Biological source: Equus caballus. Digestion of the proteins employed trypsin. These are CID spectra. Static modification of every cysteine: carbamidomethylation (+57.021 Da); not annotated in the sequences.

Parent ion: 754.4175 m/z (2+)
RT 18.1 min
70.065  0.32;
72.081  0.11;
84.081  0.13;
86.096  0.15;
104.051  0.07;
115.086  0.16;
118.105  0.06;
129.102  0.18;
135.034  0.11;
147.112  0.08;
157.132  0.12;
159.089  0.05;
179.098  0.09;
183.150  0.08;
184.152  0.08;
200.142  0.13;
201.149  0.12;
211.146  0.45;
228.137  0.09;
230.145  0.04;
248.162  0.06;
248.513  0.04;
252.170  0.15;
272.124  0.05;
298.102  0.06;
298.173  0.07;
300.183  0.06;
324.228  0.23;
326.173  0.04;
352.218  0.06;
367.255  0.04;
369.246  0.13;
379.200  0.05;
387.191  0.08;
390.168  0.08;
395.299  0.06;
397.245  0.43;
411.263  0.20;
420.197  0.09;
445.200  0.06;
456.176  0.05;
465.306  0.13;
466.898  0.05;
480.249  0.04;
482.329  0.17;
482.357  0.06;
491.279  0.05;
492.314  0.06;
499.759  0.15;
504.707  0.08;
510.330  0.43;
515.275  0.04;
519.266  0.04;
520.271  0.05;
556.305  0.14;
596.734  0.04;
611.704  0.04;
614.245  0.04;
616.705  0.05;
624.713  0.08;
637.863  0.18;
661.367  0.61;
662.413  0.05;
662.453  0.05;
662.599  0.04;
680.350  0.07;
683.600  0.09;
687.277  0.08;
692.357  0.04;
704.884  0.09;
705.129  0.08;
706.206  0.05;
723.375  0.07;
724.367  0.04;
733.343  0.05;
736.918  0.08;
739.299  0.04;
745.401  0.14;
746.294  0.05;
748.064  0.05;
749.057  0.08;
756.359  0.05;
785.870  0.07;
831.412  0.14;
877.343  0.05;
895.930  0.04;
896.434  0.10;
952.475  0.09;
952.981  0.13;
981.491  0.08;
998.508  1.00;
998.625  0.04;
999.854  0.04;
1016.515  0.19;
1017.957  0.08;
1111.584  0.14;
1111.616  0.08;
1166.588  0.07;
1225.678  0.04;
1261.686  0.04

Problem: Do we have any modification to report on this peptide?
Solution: The answer is no.

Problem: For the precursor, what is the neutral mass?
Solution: That works out to 1506.820 Da: (m/z − 1.00728) × 2.

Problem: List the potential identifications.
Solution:
1) VSPLLPANHVTMTK: 0.99

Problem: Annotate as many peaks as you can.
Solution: 70.065 -> P immonium; 72.081 -> V immonium; 84.081 -> K-NH3 immonium; 86.096 -> L/I immonium; 104.051 -> M immonium; 129.102 -> y1-H2O; 147.112 -> y1; 248.162 -> y2; 298.173 -> SPL internal; 324.228 -> PLL internal; 379.200 -> y3; 397.245 -> b4; 411.263 -> SPLL internal; 420.197 -> PANH internal; 480.249 -> y4; 492.314 -> b5-H2O; 499.759 -> y9++; 510.330 -> b5; 519.266 -> PANHV internal; 556.305 -> y10++; 661.367 -> y12++; 704.884 -> y13++; 981.491 -> y9-NH3; 998.508 -> y9; 1111.584 -> y10; 1111.616 -> b11-H2O

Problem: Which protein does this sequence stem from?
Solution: Isoleucine--tRNA ligase, mitochondrial (IARS2, A0A3Q2I7V9), residues 373 to 386.

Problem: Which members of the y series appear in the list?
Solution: y1, y2, y3, y4, y9, y10, y12 and y13.

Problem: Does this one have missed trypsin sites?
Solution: Missed sites: 0.